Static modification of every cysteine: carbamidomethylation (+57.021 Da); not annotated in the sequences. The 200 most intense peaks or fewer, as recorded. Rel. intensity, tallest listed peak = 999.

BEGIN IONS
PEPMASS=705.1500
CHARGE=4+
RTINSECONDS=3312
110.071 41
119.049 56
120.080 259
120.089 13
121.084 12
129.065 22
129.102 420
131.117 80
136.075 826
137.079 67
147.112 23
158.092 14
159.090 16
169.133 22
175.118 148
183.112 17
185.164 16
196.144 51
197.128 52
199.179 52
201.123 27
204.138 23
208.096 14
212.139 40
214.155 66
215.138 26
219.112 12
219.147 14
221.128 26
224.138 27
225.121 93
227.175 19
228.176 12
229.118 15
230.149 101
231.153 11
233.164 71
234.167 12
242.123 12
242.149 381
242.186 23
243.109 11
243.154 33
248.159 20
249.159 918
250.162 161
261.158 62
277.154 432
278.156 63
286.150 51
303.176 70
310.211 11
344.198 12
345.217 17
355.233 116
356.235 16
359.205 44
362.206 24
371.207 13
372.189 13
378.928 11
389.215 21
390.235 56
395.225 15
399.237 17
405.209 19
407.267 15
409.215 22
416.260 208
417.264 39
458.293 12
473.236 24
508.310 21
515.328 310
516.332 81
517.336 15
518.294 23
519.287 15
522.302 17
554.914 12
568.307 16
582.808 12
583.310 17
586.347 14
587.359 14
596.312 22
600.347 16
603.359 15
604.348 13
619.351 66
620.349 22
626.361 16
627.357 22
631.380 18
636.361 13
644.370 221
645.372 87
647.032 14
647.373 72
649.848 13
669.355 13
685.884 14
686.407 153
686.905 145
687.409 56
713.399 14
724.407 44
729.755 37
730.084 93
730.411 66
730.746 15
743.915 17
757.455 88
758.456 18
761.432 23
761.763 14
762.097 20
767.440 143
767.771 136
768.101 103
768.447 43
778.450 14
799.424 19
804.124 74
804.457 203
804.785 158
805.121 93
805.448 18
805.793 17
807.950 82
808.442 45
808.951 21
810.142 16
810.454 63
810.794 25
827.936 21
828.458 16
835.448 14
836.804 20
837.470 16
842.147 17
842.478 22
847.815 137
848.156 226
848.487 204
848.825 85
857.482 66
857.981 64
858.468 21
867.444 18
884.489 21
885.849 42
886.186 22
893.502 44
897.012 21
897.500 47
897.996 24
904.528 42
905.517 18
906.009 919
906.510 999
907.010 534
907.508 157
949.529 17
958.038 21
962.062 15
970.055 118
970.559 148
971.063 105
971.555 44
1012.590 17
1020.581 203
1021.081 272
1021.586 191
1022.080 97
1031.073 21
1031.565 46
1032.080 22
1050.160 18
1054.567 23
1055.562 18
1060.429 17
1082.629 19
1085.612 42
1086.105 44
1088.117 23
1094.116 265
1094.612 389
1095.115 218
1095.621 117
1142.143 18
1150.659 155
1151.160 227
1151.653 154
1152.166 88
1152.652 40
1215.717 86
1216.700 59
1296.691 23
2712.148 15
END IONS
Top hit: YLLQIFTKPVQDRPTLFLEVIQR (very high)
Modified residues: none; Bonds covered: 19 of 22; Protein: 4-hydroxyphenylpyruvate dioxygenase (HPD, P32754); Protein's organism: Homo sapiens; Observed mass: 2816.571 Da
Peak labels: 906.510: y15(2+)+i; 906.009: y15(2+); 249.159: a2; 136.075: Imm-Y; 907.010: y15(2+)+2i; 277.154: b2; 1094.612: y18(2+)+i; 242.149: internal-LQ; 515.328: y4; 1021.081: y17(2+)+i; 1094.116: y18(2+); 120.080: Imm-F; 1151.160: y19(2+)+i; 848.156: y21(3+)+i; 644.370: y5; 1095.115: y18(2+)+2i; 416.260: y3; 848.487: y21(3+)+2i; 1020.581: y17(2+); 1021.586: y17(2+)+2i; 250.162: a2+i; 907.508: y15(2+)+3i; 1150.659: y19(2+); 1151.653: y19(2+)+2i; 686.407: y11(2+); 970.559: y16(2+)+i; 175.118: y1; 686.905: y11(2+)+i; 767.440: y19(3+); 847.815: y21(3+); 767.771: y19(3+)+i; 970.055: y16(2+); 1095.621: y18(2+)+3i; 355.233: internal-LLQ; 971.063: y16(2+)+2i; 768.101: y19(3+)+2i; 230.149: internal-TK; 1022.080: y17(2+)+3i; 757.455: y6; 645.372: y5+i; 1215.717: y10; 848.825: y21(3+)+3i; 807.950: y13(2+); 516.332: y4+i; 233.164: internal-IF-28; 303.176: y2; 137.079: Imm-Y+i; 857.482: y14(2+); 214.155: internal-LQ-28; 857.981: y14(2+)+i; 278.156: b2+i; 261.158: internal-IF; 687.409: y11(2+)+2i; 390.235: b3; 197.128: internal-PV; 199.179: internal-LL-28; 286.150: y2-17; 897.500: y15-17(2+); 904.528: y7; 212.139: internal-TK-18; 417.264: y3+i; 243.154: internal-LQ+i; 201.123: internal-EV-28; 215.138: internal-TL; 897.996: y15-17(2+)+i; 362.206: internal-IFT; 518.294: b4; 596.312: internal-PVQDR; 169.133: internal-PV-28; 897.012: y15-18(2+); 389.215: internal-QIF; 1031.073: b17(2+); 227.175: internal-LL; 758.456: y6+i; 631.380: b5; 1142.143: y19-17(2+); 399.237: y3-17; 743.915: y12(2+); 626.361: y5-18; 356.235: internal-LLQ+i; 517.336: y4+2i; 229.118: internal-EV; 778.450: b6; 158.092: y1-17; 604.348: y15(3+); 121.084: Imm-F+i; 344.198: internal-IFT-18; 234.167: internal-IF-28+i; 231.153: internal-TK+i

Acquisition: The specimen is from Homo sapiens. How were the ions fragmented? By HCD.